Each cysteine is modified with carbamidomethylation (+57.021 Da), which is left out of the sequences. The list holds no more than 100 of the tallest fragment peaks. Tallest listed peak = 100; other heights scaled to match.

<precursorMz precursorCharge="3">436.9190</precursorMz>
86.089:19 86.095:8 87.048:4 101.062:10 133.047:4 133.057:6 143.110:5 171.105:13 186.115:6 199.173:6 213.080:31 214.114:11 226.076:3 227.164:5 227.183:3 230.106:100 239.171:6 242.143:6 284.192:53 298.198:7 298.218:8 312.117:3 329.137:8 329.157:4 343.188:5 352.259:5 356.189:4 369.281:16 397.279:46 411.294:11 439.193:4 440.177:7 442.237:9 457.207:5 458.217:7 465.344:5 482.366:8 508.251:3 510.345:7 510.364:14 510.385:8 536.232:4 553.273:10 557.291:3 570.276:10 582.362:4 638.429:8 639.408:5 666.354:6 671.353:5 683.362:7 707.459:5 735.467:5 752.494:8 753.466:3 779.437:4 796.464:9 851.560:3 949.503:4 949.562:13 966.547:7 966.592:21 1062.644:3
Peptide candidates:
* VALILQNVDLPN (very high)
PTMs: none
Precursor mass error: -7.4 ppm
Share of listed intensity explained: 29%
Backbone bonds with an ion: 7 of 11
Source protein: 1,4-alpha-glucan-branching enzyme (GBE1, Q04446)
Neutral mass: 1307.735 Da
Annotation:
- 284.19: b3
- 397.28: b4
- 369.28: a4
- 510.36: b5
- 411.29: int(ALIL)
- 638.43: b6
- 86.10: imm. L/I
- 482.37: a5
- 966.55: b9
- 458.22: y4
- 356.19: int(LQN)
- 557.29: y5

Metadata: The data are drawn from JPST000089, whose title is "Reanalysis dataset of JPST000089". Sample organism: Homo sapiens. Experimental condition: strain: TIG-120; material: dermal fibroblast cells. Digestion of the proteins employed trypsin. Instrument of acquisition: TripleTOF 5600.